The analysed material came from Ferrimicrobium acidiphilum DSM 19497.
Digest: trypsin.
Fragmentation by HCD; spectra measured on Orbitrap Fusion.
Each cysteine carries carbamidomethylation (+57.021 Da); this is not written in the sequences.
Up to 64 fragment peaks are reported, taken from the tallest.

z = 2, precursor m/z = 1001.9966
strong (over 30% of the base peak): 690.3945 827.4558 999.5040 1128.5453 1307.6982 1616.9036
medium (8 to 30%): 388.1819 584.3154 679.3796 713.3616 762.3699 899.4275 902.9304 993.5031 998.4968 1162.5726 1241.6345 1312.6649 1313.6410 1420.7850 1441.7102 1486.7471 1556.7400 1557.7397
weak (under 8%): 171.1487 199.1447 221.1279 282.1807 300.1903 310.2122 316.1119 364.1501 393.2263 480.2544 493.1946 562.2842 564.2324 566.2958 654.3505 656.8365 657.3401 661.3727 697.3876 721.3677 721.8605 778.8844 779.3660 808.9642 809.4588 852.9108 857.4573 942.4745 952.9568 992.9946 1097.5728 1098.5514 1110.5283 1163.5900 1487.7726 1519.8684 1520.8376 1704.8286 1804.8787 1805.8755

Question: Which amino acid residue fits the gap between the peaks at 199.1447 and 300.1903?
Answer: The two peaks differ by 101.0456; this matches threonine (T), residue mass 101.0477.

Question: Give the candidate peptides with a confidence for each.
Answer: VVTFDEAIEGDHPLSFAR
Match probability: 99%
Next best: -

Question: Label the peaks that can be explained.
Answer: {"a2": 171.1487, "b2": 199.1447, "b3-H2O": 282.1807, "b3": 300.1903, "int(DEA)": 316.1119, "int(TFD)": 364.1501, "y3": 393.2263, "y4": 480.2544, "int(TFDE)": 493.1946, "b5": 562.2842, "y12^2": 656.8365, "y12^2 13C": 657.3401, "y6": 690.3945, "y13^2": 721.3677, "b7": 762.3699, "y7": 827.4558, "y16^2": 902.9304, "y8": 942.4745, "prec-H2O^2": 992.9946, "prec-H2O^2 13C": 993.5031, "y9": 999.5040, "y10-H2O": 1110.5283, "y10": 1128.5453, "y11": 1241.6345, "y12": 1312.6649, "y13": 1441.7102, "y14": 1556.7400, "y14 13C": 1557.7397}
Likely interfering peptide: ATNTPVLPLVVADEPPSQR (2+, m/z 1002.54): b4 388.1819, y5 584.3154, b7 697.3876, y6 713.3616, y8 899.4275, y9 998.4968, y12 1307.6982, y13 1420.7850, y15 1616.9036